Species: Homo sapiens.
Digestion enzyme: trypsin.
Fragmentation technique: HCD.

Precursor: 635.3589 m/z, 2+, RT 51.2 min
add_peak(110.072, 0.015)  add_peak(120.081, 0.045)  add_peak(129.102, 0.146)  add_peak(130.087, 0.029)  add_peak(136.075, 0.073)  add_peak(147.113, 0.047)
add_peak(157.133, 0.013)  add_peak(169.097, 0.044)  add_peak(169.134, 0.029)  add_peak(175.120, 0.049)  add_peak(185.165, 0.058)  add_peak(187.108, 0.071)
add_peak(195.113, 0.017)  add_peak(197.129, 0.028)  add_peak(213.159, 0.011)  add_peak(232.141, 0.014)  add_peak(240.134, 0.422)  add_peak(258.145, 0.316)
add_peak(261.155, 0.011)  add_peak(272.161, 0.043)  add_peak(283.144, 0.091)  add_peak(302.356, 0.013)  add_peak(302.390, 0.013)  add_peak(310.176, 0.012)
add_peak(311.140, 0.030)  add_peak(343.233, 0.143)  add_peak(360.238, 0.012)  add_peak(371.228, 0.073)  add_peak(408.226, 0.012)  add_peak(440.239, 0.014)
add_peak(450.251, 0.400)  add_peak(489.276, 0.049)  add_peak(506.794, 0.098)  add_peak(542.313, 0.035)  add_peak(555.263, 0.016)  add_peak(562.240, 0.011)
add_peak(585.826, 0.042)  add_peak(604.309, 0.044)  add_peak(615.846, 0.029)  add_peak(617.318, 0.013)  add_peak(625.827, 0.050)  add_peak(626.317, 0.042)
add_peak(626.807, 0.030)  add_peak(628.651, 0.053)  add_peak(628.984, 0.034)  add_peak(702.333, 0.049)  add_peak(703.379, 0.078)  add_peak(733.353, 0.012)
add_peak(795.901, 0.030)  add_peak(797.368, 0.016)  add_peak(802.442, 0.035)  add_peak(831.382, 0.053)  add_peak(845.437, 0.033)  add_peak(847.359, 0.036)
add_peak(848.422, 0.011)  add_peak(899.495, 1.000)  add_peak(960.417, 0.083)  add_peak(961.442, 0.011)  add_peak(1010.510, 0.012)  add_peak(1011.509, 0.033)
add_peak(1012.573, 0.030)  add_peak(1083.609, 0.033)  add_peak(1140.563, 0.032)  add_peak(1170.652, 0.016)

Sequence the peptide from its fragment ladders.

Precursor record: m/z 635.3589 | charge 2+ | neutral mass 1268.703 Da.

y series, C-terminal end first, starting from the mass of water plus a proton (19.018):
y1 175.120: +156.102 = R
y2 232.141: +57.021 = G
y3 360.238: +128.097 = K
y4 489.276: +129.038 = E
y5 604.309: +115.033 = D
y6 703.379: +99.070 = V
y7 802.442: +99.063 = V
y8 899.495: +97.053 = P
y9 1012.573: +113.078 = L/I
y10 1083.609: +71.036 = A
y11 1170.652: +87.043 = S
Between the last y ion and the whole peptide (MH+): 99.06 = V

b ions, from the N-terminus, starting at a proton (1.007):
b2 187.108: +186.101 = possibly S + V
b3 258.145: +71.037 = A
b4 371.228: +113.083 = L/I

We match the spectrum to VSALPVVDEKGR, calculated mass 1268.709 Da. Telling L from I takes more than these masses.

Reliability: near certain, 99%
Peak assignments: 169.097 b2-H2O | 169.134 int(PV-CO) | 175.120 y1 | 187.108 b2 | 197.129 int(PV) | 232.141 y2 | 240.134 b3-H2O | 258.145 b3 | 272.161 int(SAL) | 343.233 a4 | 360.238 y3 | 371.228 b4 | 450.251 y8 2+ | 489.276 y4 | 506.794 y9 2+ | 542.313 y10 2+ | 585.826 y11 2+ | 604.309 y5 | 703.379 y6 | 802.442 y7 | 899.495 y8 | 1012.573 y9 | 1083.609 y10 | 1170.652 y11
Another precursor seems to contribute: FYEEFDAHGR, charge 2, m/z 635.78; its peaks: 311.140 b2 | 440.239 y4 | 555.263 y5 | 702.333 y6 | 960.417 y8